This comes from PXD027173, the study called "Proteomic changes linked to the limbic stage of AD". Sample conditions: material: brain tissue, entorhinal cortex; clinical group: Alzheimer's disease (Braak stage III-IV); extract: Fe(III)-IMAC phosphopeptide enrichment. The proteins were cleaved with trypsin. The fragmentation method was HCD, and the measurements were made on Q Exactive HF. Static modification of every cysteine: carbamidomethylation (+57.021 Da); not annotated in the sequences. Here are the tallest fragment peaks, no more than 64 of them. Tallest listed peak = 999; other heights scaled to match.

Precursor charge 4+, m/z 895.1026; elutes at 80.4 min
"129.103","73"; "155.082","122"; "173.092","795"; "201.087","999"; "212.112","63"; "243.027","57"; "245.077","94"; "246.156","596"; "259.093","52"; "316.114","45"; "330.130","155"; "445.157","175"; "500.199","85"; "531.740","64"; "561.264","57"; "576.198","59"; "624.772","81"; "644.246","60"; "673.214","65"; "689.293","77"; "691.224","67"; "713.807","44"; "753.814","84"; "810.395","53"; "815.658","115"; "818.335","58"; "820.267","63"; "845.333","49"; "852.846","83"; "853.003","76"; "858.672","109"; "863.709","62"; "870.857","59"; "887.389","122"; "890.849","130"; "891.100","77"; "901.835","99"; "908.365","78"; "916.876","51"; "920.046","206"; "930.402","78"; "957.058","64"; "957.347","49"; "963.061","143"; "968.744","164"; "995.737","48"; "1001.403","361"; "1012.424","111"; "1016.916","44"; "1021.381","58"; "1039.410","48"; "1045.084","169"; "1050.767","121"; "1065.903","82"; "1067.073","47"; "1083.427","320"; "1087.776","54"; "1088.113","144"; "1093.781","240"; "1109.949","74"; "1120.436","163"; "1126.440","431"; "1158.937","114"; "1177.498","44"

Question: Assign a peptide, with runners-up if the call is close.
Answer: AEEDMDEAIEKGEAEQS(+79.97)EEEADEEDKAEDAR - 99%

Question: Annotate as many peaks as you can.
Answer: 246.156 y2; 561.264 y5; 531.740 y9++; 1177.498 y10; 624.772 y11++; 689.293 y12++; 753.814 y13++; 818.335 y14++; 901.835 y15++; 644.246 y16+++; 1065.903 y18++; 1158.937 y20++; 815.658 y21+++; 858.672 y22+++; 920.046 y24+++; 963.061 y25+++; 1001.403 y26+++; 1045.084 y27+++; 1083.427 y28+++; 1126.440 y29+++; 201.087 b2; 330.130 b3; 445.157 b4; 576.198 b5; 691.224 b6; 820.267 b7; 852.846 y15-H3PO4++; 916.876 y16-H3PO4++; 957.347 y16-NH3++; 1021.381 y17-H2O++; 1016.916 y18-H3PO4++; 1109.949 y20-H3PO4++; 673.214 b6-H2O; 173.092 a2; 890.849 p-NH3++++; 245.077 internal-ED; 259.093 internal-EE; 316.114 internal-DEA; 891.100 p-NH3++++ 13C

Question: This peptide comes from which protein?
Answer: Microtubule-associated protein 1B (MAP1B, P46821), residues 1000 to 1030.

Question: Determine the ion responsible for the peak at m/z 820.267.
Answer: The ion b7 accounts for m/z 820.267: the first 7 residues (AEEDMDE), charge 1+.

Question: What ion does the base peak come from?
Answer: Peak at m/z 201.087, assigned b2: the first 2 residues (AE), charge 1+.

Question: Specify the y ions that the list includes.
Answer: y2, y5, y9, y10, y11, y12, y13, y14, y15, y16, y18, y20, y21, y22, y24, y25, y26, y27, y28 and y29.